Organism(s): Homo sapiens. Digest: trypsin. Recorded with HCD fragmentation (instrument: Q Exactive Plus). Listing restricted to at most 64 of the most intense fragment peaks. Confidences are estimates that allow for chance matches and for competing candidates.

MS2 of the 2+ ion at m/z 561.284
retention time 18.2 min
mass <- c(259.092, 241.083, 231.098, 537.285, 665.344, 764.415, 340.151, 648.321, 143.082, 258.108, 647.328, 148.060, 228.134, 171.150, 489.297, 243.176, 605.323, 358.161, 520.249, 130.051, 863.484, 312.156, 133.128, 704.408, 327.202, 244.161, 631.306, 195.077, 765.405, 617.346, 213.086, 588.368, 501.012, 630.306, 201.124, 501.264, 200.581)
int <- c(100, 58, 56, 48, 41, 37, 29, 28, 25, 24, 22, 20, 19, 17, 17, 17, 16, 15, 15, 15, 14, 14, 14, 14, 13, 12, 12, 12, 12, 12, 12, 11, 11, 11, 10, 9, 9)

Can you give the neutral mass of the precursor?
Computed: 1120.553 Da. Method: (m/z − 1.00728) × 2.

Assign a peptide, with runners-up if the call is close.
EEVVQK(+4.03)EQE (firm, 99%)

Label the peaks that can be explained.
130.05 y(1)-H2O, 148.06 y(1), 228.13 int. VQ, 231.10 a(2), 241.08 b(2)-H2O, 258.11 y(2)-H2O, 259.09 b(2), 327.20 int. VVQ, 340.15 b(3)-H2O, 358.16 b(3), 489.30 int. VQK(+4.03)E, 520.25 y(4)-NH3, 537.29 y(4), 647.33 y(5)-H2O, 648.32 y(5)-NH3, 665.34 y(5), 764.42 y(6), 863.48 y(7)

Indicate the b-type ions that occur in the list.
b2 and b3.

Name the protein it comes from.
Eukaryotic translation initiation factor 4H (EIF4H, Q15056), residues 240 to 248.

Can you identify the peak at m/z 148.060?
That peak, m/z 148.060, is y(1): the last residue (E), charge 1+.

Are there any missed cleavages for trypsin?
None were missed.